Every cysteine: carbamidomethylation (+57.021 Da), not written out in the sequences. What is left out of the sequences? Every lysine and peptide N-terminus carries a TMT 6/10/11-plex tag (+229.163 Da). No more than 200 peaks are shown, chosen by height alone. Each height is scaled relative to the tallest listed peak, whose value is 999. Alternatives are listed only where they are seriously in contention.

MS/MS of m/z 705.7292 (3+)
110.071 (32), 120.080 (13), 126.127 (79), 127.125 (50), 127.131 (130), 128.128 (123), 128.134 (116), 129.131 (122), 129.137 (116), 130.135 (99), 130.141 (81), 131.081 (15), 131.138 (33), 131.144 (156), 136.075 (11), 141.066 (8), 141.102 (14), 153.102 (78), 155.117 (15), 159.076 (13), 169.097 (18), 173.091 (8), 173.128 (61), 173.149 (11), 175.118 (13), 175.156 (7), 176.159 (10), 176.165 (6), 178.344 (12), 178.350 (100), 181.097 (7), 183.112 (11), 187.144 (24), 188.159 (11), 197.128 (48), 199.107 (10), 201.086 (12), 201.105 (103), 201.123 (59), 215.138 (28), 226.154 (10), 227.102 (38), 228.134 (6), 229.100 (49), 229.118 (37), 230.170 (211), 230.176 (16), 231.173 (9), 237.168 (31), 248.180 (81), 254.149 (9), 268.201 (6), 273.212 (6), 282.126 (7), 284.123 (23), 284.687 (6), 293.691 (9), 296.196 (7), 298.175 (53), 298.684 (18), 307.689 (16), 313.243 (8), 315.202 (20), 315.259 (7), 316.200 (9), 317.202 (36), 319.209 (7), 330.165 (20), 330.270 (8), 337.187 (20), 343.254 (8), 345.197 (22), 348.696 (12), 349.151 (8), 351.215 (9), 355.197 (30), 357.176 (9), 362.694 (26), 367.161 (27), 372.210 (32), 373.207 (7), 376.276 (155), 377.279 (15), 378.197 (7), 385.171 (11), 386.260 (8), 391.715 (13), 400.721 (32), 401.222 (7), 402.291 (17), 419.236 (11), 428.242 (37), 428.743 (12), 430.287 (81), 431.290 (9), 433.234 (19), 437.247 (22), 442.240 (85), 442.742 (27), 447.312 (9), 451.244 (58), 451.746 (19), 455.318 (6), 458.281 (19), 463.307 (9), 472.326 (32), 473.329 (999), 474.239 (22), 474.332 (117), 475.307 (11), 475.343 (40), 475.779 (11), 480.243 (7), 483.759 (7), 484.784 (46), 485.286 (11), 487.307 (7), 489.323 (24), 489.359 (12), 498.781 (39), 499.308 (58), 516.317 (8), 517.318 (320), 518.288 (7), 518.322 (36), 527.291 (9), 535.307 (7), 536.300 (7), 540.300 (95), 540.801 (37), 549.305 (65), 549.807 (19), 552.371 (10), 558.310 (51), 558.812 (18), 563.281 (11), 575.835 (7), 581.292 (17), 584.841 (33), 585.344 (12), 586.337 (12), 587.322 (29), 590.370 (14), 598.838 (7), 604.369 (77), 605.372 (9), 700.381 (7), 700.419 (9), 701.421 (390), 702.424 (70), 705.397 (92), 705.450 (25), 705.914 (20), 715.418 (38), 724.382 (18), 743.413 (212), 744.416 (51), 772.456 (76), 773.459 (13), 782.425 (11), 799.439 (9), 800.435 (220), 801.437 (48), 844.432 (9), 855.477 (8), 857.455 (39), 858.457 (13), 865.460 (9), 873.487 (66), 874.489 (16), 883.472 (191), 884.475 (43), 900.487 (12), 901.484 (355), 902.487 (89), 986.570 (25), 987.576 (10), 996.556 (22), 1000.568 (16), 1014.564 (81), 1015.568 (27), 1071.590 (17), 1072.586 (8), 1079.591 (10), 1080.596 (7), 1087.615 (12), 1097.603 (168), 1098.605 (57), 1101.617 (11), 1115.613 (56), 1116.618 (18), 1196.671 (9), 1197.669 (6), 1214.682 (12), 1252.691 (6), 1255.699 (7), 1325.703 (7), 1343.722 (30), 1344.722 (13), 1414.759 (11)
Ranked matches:
* SLSPEGTLTVEAPMPK [almost certain]
PTMs: only the fixed ones
Formula: C88[13C]8H161N19[15N]2O29S
Theoretical neutral mass: 2114.1699 Da
Error: -1.9 ppm
Explained intensity: 75%
Cleavages seen: 14 of 15
Organism: Homo sapiens
Neutral mass: 2114.166 Da
Cleavage: one end was not made by the enzyme
Residues the ladder does not order: P4-E5
Identified fragments: {"126.127": "reporter ion", "127.125": "reporter ion", "127.131": "reporter ion", "128.128": "reporter ion", "128.134": "reporter ion", "129.131": "reporter ion", "129.137": "reporter ion", "130.135": "reporter ion", "130.141": "reporter ion", "131.081": "internal GT-28", "131.138": "reporter ion", "131.144": "reporter ion", "141.066": "internal GT-18", "141.102": "internal AP-28", "159.076": "internal GT", "169.097": "internal AP", "173.091": "internal EA-28", "173.128": "internal LS-28", "183.112": "internal LS-18", "187.144": "internal TL-28", "197.128": "internal TL-18", "199.107": "internal PE-28", "201.086": "internal EA", "201.105": "internal PM-28", "201.123": "internal LS", "215.138": "internal TL", "227.102": "internal PE", "229.100": "internal PM", "229.118": "internal VE", "230.170": "intact tag", "231.173": "intact tag M+1", "237.168": "y2^2", "284.123": "internal PEG", "298.175": "internal LSP", "317.202": "b1", "330.165": "internal TVE", "351.215": "y4^2", "373.207": "internal GTLT", "376.276": "y1", "377.279": "y1 M+1", "385.171": "internal PEGT", "402.291": "a2", "430.287": "b2", "431.290": "b2 M+1", "455.318": "y2-18", "473.329": "y2", "474.332": "y2 M+1", "489.323": "a3", "499.308": "b3-18", "517.318": "b3", "518.322": "b3 M+1", "604.369": "y3", "605.372": "y3 M+1", "701.421": "y4", "702.424": "y4 M+1", "715.418": "a5", "743.413": "b5", "744.416": "b5 M+1", "772.456": "y5", "773.459": "y5 M+1", "782.425": "b6-18", "800.435": "b6", "801.437": "b6 M+1", "873.487": "a7", "874.489": "a7 M+1", "883.472": "b7-18", "884.475": "b7-18 M+1", "901.484": "b7", "902.487": "b7 M+1", "986.570": "a8", "987.576": "a8 M+1", "996.556": "b8-18", "1000.568": "y7", "1014.564": "b8", "1015.568": "b8 M+1", "1087.615": "a9", "1097.603": "b9-18", "1098.605": "b9-18 M+1", "1101.617": "y8", "1115.613": "b9", "1116.618": "b9 M+1", "1196.671": "b10-18", "1197.669": "b10-18 M+1", "1214.682": "b10", "1325.703": "b11-18", "1343.722": "b11", "1344.722": "b11 M+1", "1414.759": "b12"}

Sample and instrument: Organisms in this study: Homo sapiens and Mus musculus. Recorded for this sample: material: patient-derived xenograft tumor; clinical group: ER-positive breast cancer; fraction: 04. Proteolytic enzyme: trypsin. Instrument and fragmentation method: LTQ Orbitrap, HCD.